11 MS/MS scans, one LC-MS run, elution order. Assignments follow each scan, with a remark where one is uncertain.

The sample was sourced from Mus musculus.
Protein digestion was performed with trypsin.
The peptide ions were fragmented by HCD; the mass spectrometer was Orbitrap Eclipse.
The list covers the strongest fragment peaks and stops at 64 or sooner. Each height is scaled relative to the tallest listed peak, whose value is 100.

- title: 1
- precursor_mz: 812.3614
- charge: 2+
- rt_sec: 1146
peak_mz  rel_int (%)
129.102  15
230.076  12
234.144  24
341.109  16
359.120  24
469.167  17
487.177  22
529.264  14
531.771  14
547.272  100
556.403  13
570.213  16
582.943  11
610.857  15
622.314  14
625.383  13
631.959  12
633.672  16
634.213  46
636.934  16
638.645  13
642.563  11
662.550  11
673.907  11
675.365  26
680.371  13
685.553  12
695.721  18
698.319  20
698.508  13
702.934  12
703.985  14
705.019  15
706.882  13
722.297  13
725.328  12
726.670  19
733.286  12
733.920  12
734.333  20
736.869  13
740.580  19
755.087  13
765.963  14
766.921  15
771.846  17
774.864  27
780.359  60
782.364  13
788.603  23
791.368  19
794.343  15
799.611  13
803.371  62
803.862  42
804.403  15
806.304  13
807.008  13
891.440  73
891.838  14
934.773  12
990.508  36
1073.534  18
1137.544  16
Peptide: [Formyl]-SNEQM[Oxidation]VSEKPSESK (low); S[Formyl]NEQM[Oxidation]VSEKPSESK (very low)
Source protein: Calpastatin (Cast, P51125)
What each peak is (best match):
129.102	y1-H2O
230.076	b2
234.144	y2
341.109	b3-H2O
359.120	b3
469.167	b4-H2O
487.177	b4
529.264	y5-H2O
547.272	y5
570.213	b5-CH4SO
634.213	b5
675.365	y6
733.286	b6
780.359	prec-CH4SO++
804.403	y7
891.440	y8
990.508	y9
1137.544	y10

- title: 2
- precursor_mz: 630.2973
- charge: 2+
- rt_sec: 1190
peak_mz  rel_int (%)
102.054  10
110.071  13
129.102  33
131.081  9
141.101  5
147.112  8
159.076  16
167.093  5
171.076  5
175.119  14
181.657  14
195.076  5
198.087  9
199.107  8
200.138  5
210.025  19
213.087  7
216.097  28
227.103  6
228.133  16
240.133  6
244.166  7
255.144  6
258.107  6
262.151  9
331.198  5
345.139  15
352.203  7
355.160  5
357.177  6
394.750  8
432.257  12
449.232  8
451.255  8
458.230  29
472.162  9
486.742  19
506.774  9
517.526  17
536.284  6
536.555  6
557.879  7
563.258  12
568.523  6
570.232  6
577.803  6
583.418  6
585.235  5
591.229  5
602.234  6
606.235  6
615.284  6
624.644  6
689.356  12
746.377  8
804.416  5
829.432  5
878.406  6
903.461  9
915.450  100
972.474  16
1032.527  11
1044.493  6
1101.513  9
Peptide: [Carbamidomethyl]-TGEPEQEAVSR (fairly high)
Mods: carbamidomethylation on the N-terminus; Source protein: Drebrin-like protein (Dbnl, Q62418); Residues the ladder does not order: P4-E5, Q6-E7, A8-V9
What each peak is:
102.054	immonium E
131.081	a1
159.076	b1
175.119	y1
198.087	b2-H2O
216.097	b2
262.151	y2
345.139	b3
355.160	internal PEQ
432.257	y4
458.230	y8++
689.356	y6
915.450	y8
1044.493	y9
1101.513	y10

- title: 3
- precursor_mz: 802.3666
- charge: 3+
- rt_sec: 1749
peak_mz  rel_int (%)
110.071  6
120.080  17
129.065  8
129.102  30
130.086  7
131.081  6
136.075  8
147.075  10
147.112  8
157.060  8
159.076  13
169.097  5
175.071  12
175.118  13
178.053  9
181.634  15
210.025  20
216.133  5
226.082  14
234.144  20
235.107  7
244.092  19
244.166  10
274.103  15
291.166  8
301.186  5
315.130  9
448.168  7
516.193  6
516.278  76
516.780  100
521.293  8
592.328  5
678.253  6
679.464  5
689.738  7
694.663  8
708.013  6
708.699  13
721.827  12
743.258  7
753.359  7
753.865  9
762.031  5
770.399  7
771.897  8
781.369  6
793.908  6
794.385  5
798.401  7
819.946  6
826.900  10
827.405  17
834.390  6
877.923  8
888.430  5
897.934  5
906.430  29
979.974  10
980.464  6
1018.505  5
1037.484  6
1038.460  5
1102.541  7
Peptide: SSSADFGTFSTSQSH[Carbamidomethyl]QTASTVSK (very low)
What each peak is:
110.071	immonium H
120.080	immonium F
129.102	y1-H2O
130.086	y1-NH3
147.075	a2
147.112	y1
157.060	b2-H2O
175.071	b2
216.133	y2-H2O
234.144	y2
244.092	b3-H2O
274.103	internal SAD
315.130	b4-H2O
448.168	b5
521.293	y5
592.328	y6
753.359	y14++
753.865	y14++ isotope
826.900	y15++
827.405	y15++ isotope
1102.541	y10

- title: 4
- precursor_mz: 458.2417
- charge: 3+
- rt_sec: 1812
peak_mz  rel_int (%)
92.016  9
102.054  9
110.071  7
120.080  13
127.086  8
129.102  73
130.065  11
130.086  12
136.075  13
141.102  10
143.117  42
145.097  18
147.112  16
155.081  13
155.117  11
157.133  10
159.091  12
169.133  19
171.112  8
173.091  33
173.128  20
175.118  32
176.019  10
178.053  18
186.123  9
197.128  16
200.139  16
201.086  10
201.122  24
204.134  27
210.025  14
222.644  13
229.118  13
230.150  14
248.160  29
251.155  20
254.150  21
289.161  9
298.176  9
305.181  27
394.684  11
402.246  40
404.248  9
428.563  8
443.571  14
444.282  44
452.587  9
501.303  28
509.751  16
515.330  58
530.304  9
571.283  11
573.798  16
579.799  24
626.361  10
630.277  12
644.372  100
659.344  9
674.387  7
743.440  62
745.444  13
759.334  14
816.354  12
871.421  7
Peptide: AEDKE[Carbamidomethyl]WIPVTK (very low); AED[Carbamidomethyl]KEWIPVTK (very low); AEDK[Carbamidomethyl]EWIPVTK (very low); [Carbamidomethyl]-AEDKEWIPVTK (very low)
What each peak is (best match):
102.054	immonium E
129.102	y1-H2O
130.086	y1-NH3
147.112	y1
159.091	immonium W
173.091	a2
201.086	b2
222.644	y4++
230.150	y2-H2O
248.160	y2
298.176	internal PVT
444.282	y4
630.277	b5
743.440	y6
816.354	b6

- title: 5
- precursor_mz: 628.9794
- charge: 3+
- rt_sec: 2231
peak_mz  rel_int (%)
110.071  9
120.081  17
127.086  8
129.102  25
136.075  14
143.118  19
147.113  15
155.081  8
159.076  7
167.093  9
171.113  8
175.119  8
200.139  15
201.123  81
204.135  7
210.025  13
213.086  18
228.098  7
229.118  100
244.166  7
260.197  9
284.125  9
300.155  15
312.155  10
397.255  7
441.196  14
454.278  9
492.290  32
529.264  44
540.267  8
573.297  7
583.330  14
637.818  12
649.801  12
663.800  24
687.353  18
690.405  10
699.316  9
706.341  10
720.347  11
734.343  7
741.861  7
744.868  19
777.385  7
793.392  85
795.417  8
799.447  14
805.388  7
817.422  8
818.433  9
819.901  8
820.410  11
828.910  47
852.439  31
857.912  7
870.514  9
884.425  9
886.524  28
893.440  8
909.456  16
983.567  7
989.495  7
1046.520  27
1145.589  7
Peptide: VEAPDVEVHGPD[Carbamidomethyl]WHLK (very low); VEAPDVEVH[Carbamidomethyl]GPDWHLK (very low)
What each peak is (best match):
110.071	immonium H
127.086	internal GP-CO
129.102	y1-H2O
147.113	y1
155.081	internal GP
201.123	a2
213.086	internal PD
229.118	b2
260.197	y2
284.125	internal APD
300.155	b3
312.155	internal PDV
397.255	y3
441.196	internal PDVE
529.264	y13+++
540.267	internal PDVEV
573.297	y9++
583.330	y4
637.818	y10++
687.353	y11++
744.868	y12++
793.392	y13++
819.901	y14-H2O++
828.910	y14++
852.439	y6
884.425	y15-H2O++
893.440	y15++
909.456	y7
1046.520	y8
1145.589	y9

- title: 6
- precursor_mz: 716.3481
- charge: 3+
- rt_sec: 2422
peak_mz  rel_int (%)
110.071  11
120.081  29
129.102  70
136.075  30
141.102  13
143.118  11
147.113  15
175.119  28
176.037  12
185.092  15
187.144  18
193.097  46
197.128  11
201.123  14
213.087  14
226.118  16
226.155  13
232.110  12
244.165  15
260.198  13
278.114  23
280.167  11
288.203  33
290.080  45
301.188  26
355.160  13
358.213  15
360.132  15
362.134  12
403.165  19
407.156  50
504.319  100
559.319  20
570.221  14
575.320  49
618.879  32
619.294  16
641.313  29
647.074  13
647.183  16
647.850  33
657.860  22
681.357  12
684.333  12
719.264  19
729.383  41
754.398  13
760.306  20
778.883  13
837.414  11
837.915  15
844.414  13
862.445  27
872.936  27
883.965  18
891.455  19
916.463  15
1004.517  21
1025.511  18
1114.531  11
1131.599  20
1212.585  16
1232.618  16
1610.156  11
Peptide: [Formyl]-M[Oxidation]NLASEPQEVLHIGSAHNR (fairly high)
Mods: formylation on the N-terminus and oxidation on M1; Source protein: PDZ and LIM domain protein 1 (Pdlim1, O70400); Residues the ladder does not order: S5-E6, P7-L11, G14-N18
What each peak is:
110.071	immonium H
175.119	y1
176.037	b1
290.080	b2
403.165	b3
641.313	y6
729.383	y13++
754.398	y7
837.414	y15++
837.915	y15++ isotope
872.936	y16++
891.455	y8

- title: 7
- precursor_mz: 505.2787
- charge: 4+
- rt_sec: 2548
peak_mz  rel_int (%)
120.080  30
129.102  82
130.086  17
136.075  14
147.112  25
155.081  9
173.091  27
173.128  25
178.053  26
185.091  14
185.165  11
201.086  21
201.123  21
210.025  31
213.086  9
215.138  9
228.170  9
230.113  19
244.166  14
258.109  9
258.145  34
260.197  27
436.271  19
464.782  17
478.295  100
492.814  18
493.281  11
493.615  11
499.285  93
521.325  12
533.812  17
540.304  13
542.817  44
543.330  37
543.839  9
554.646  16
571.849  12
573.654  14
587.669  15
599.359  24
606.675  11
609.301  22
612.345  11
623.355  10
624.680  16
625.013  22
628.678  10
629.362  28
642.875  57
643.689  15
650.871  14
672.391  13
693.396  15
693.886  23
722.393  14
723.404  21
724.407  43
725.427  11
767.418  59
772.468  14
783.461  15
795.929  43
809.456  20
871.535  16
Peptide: not identified

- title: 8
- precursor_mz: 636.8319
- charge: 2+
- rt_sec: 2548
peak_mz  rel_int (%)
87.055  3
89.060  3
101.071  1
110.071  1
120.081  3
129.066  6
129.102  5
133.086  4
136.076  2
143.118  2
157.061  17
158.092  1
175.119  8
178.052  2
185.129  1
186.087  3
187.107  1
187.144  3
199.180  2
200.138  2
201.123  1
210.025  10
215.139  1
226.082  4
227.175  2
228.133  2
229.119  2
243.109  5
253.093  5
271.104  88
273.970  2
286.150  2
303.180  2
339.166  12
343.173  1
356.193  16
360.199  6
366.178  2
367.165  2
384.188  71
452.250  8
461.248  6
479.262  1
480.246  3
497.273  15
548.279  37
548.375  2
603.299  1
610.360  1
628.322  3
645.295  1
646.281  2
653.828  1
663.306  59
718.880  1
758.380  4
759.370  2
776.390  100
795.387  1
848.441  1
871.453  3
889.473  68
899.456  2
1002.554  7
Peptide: [Formyl]-GANLLIDSTGQR (medium)
What each peak is:
87.055	immonium N
101.071	immonium Q
129.066	a2
157.061	b2
158.092	y1-NH3
175.119	y1
186.087	internal AN
199.180	internal LL-CO
200.138	internal NL-CO
201.123	internal ID-CO
227.175	internal LL
228.133	internal NL
229.119	internal ID
243.109	a3
253.093	b3-H2O
271.104	b3
286.150	y2-NH3
303.180	y2
343.173	y3-NH3
356.193	a4
360.199	y3
366.178	b4-H2O
367.165	b4-NH3
384.188	b4
461.248	y4
479.262	b5-H2O
480.246	b5-NH3
497.273	b5
548.279	y5
610.360	b6
628.322	prec-NH3++
645.295	y6-H2O
646.281	y6-NH3
663.306	y6
758.380	y7-H2O
759.370	y7-NH3
776.390	y7
795.387	b8-NH3
889.473	y8
1002.554	y9

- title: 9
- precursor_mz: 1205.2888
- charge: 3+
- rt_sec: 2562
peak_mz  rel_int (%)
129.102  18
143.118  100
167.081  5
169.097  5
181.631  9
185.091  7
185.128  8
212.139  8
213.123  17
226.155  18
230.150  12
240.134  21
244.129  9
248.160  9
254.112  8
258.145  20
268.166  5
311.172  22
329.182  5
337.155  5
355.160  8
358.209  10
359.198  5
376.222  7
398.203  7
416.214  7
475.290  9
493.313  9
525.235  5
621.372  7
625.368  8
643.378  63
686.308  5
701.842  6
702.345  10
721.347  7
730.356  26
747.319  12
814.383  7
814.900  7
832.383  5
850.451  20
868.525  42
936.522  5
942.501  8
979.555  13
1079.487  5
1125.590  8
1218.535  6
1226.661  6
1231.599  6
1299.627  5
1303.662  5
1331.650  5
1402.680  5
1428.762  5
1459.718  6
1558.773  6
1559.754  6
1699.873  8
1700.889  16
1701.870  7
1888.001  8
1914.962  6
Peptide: [Carbamidomethyl]-LSASSEDISDRLAGVSVGLPSSTTTEQPKPAVQTK (very low)
What each peak is:
129.102	y1-H2O
143.118	a1
167.081	internal PS-H2O
169.097	internal PA
185.091	internal PS
185.128	internal LA
226.155	internal PK
230.150	a2
240.134	b2-H2O
244.129	internal GVS
248.160	y2
258.145	b2
268.166	internal GLP
311.172	b3-H2O
329.182	b3
355.160	internal EQP
358.209	y3-H2O
359.198	y3-NH3
376.222	y3
398.203	b4-H2O
416.214	b4
475.290	y4
493.313	internal PKPAV
621.372	internal PKPAVQ
625.368	y6-H2O
643.378	y6
701.842	b13++
721.347	b14-H2O++
730.356	b14++
747.319	b7
814.900	b16-NH3++
850.451	y16++
868.525	y8
979.555	y9-NH3
1226.661	y11
1331.650	b12
1402.680	b13
1428.762	y13
1459.718	b14
1558.773	b15
1699.873	y16
1700.889	y16 isotope
1914.962	b19

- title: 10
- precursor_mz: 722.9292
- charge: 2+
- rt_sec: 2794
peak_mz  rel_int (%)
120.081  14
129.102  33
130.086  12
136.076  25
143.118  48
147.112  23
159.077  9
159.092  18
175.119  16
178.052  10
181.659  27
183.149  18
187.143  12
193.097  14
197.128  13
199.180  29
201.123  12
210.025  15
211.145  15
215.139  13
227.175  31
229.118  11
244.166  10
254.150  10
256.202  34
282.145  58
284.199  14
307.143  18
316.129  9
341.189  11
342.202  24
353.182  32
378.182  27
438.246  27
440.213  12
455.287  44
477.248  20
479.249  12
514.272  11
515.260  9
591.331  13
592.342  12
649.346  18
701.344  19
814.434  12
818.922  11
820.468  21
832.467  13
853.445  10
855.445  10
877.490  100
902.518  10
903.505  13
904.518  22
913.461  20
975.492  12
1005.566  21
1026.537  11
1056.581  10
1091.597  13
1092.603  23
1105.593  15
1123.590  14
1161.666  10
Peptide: LLLDIPLQTPH[Carbamidomethyl]K (medium)
What each peak is:
129.102	y1-H2O
130.086	y1-NH3
147.112	y1
199.180	a2
227.175	b2
341.189	y2
342.202	internal LLD
438.246	y3
455.287	b4
649.346	y5-H2O
877.490	y7
1105.593	y9

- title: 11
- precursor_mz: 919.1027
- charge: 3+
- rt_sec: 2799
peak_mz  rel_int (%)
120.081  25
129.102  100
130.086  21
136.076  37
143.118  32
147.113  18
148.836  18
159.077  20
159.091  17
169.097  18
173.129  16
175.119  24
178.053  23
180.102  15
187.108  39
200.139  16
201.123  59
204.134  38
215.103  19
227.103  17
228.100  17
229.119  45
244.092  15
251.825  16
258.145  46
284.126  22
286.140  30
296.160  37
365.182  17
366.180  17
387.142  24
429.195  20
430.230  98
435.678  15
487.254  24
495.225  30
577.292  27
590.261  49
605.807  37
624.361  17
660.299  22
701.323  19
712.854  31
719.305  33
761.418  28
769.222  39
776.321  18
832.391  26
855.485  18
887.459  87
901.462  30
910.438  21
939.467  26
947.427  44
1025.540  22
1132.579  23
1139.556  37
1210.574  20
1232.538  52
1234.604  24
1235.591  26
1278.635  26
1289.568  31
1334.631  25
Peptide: VEGELKGPEVDVD[Carbamidomethyl]VGDIDIEC[Carbamidomethyl]PEGK (very low); VEGELKGPEVD[Carbamidomethyl]VDVGDIDIEC[Carbamidomethyl]PEGK (very low); VEGELKGPEVDVDVGD[Carbamidomethyl]IDIEC[Carbamidomethyl]PEGK (very low); VEGELKGPE[Carbamidomethyl]VDVDVGDIDIEC[Carbamidomethyl]PEGK (very low)
What each peak is (best match):
129.102	y1-H2O
130.086	y1-NH3
147.113	y1
187.108	y2-NH3
201.123	a2
204.134	y2
229.119	b2
258.145	a3
284.126	internal GPE
286.140	b3
430.230	y4
577.292	b11++
590.261	y5
712.854	b13++
719.305	y6
832.391	y7
947.427	y8
1232.538	y11
1235.591	y22++